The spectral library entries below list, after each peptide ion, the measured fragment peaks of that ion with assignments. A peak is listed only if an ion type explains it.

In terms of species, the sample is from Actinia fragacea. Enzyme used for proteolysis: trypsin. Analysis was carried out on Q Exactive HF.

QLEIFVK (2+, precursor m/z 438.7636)
[101.071 0.15] [a1]
[102.055 0.34] [immonium E]
[120.081 0.65] [immonium F]
[129.102 0.52] [y1-H2O]
[130.086 0.61] [y1-NH3]
[147.112 1.00] [y1]
[214.155 0.21] [a2]
[215.139 0.21] [internal LE-CO]
[219.149 0.15] [internal FV-CO]
[224.139 0.19] [b2-H2O]
[225.123 0.26] [b2-NH3]
[228.170 0.07] [y2-H2O]
[229.154 0.04] [y2-NH3]
[233.165 0.08] [internal IF-CO]
[242.150 0.06] [b2]
[243.134 0.14] [internal LE]
[246.181 0.42] [y2]
[247.144 0.06] [internal FV]
[261.159 0.19] [internal IF]
[353.181 0.23] [b3-H2O]
[354.163 0.16] [b3-NH3]
[372.191 0.10] [internal EIF-H2O]
[390.203 0.17] [internal EIF]
[393.249 0.63] [y3]
[429.757 0.65] [precursor-H2O++]
[466.265 0.41] [b4-H2O]
[484.278 0.04] [b4]
[506.333 0.35] [y4]
[613.333 0.46] [b5-H2O]
[617.364 0.23] [y5-H2O]
[635.374 0.43] [y5]
[712.399 0.10] [b6-H2O]
[748.461 0.05] [y6]
Confidence in the match: firm